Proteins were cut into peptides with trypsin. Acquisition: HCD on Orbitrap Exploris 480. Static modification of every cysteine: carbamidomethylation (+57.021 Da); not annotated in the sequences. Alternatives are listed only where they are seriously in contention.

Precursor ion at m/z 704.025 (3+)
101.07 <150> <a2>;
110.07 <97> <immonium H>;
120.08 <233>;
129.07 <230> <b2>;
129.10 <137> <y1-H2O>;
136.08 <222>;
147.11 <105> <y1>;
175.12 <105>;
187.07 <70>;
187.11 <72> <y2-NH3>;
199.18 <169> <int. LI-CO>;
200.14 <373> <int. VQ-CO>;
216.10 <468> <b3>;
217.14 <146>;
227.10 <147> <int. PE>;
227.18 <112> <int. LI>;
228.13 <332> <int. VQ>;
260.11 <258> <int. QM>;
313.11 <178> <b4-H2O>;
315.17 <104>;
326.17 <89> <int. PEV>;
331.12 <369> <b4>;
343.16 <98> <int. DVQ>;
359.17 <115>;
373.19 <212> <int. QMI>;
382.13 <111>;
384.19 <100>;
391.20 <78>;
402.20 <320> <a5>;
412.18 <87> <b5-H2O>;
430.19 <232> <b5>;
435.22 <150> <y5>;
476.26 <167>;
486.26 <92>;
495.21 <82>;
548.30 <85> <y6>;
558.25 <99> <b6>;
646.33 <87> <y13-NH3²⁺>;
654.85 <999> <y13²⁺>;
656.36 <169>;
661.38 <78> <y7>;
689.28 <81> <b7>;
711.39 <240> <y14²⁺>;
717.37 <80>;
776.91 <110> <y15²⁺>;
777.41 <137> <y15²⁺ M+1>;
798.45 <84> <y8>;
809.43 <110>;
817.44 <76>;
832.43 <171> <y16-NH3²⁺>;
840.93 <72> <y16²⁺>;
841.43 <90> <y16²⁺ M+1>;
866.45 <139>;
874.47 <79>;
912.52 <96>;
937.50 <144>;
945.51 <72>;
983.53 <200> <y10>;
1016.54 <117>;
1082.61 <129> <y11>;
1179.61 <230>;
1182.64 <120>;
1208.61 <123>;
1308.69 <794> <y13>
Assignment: AGSDVQMIPEVANHLISSGGK
Reliability: 0.99
Other contenders: -
Elemental formula: C89H148N26O31S | Theoretical neutral mass: 2109.0525 Da | Intensity explained: 71% | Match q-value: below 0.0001 | Measured neutral mass: 2109.053 Da | Order taken from the database: A1-G2, P9-E10, A12-N13, S17-G20
Another precursor seems to contribute: TNVAGIYAIGDVAGPPM(ox)LAHK (3+, m/z 704.37): b3 315.17, y7 809.43, y8 866.45, y12 1208.61